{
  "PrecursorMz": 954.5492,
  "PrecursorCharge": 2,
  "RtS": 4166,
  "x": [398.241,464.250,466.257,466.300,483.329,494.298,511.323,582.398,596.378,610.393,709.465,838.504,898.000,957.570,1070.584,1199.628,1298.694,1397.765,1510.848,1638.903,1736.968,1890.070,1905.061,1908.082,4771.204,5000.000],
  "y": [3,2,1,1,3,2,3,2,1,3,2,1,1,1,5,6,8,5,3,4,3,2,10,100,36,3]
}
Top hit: LGVQIVVEDPEKLEAIR 90%
Molecular formula: C85H146N22O27
Theoretical neutral mass: 1907.0728 Da
Intensity explained: 71%
Bonds covered: 7 of 16
Fragment matches: 398.241 = b(4) | 483.329 = a(5) | 494.298 = b(5)-17 | 511.323 = b(5) | 582.398 = a(6) | 610.393 = b(6) | 709.465 = b(7) | 838.504 = b(8) | 898.000 = y(16)(2+) | 1070.584 = y(9) | 1199.628 = y(10) | 1298.694 = y(11) | 1397.765 = y(12) | 1510.848 = y(13) | 1638.903 = y(14) | 1908.082 = parent

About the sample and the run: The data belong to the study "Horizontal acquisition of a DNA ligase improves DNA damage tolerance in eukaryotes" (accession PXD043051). The biological source of the sample is Adineta vaga. Proteins were digested with trypsin. Run on timsTOF Pro.